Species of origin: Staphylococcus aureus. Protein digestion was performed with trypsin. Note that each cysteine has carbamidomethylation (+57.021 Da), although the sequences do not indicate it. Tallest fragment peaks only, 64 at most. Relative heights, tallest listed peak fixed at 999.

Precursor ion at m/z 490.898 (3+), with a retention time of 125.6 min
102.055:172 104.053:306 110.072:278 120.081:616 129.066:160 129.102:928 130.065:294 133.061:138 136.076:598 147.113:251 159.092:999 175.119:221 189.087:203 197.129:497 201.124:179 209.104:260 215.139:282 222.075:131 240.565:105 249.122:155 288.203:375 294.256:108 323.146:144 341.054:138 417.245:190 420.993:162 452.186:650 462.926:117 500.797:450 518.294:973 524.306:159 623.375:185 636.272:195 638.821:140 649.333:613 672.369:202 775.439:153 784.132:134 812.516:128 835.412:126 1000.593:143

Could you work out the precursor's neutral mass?
1469.672 Da; that is (m/z − 1.00728) times 3.

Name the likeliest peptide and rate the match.
AHNEPSWMTELR, high

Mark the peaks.
* 102.055 = immonium E
* 104.053 = immonium M
* 110.072 = immonium H
* 159.092 = immonium W
* 175.119 = y1
* 209.104 = b2
* 288.203 = y2
* 323.146 = b3
* 417.245 = y3
* 452.186 = b4
* 518.294 = y4
* 636.272 = b6
* 649.333 = y5
* 835.412 = y6

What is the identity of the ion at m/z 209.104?
The peak at m/z 209.104 is b2: the first 2 residues (AH), charge 1+.

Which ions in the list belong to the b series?
b2, b3, b4 and b6.

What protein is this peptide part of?
Fe-S cluster assembly protein SufD (sufD, A0A6G4IRD7), residues 19 to 30; number of other genes with the same peptide: 2.